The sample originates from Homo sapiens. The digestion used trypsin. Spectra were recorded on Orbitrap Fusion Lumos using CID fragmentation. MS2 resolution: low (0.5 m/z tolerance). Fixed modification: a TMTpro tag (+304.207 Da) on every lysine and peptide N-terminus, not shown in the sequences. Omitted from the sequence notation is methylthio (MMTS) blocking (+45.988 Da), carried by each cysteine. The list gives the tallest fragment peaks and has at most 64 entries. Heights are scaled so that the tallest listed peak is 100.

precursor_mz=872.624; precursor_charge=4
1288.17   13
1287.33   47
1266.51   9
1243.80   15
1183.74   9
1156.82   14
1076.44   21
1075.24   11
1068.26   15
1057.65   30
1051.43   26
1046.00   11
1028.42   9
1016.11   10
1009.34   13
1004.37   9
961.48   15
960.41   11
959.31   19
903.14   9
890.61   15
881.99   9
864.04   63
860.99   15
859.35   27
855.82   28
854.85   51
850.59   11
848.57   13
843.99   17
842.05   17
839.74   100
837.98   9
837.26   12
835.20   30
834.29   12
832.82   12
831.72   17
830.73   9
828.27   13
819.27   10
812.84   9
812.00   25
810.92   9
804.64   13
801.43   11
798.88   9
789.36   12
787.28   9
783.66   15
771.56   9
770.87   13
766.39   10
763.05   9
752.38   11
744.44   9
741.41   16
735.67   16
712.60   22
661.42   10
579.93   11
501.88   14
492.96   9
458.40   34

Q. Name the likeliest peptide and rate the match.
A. HGSGSGQSSSYGQHGSGSGQSSGYSQHGSGSGQD (confidence 0.99)

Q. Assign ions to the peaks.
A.
ion	m/z
b7(2+)	458.40
b8(2+)	501.88
y15(2+) or b21(3+)	741.41
y8	744.44
b13(2+)	763.05
b6	787.28
y18(2+)	842.05
y10	959.31
y10+i	960.41
b20(2+)	1068.26
y23(2+)	1075.24
y24(2+)	1156.82
b23(2+)	1183.74
y26(2+)	1243.80
y13	1266.51
y27(2+)	1287.33

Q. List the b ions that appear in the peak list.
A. b6, b7, b8, b13, b20 and b23.

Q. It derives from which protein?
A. Hornerin (HRNR, Q86YZ3), residues 2775 to 2808.

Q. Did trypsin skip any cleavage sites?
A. No.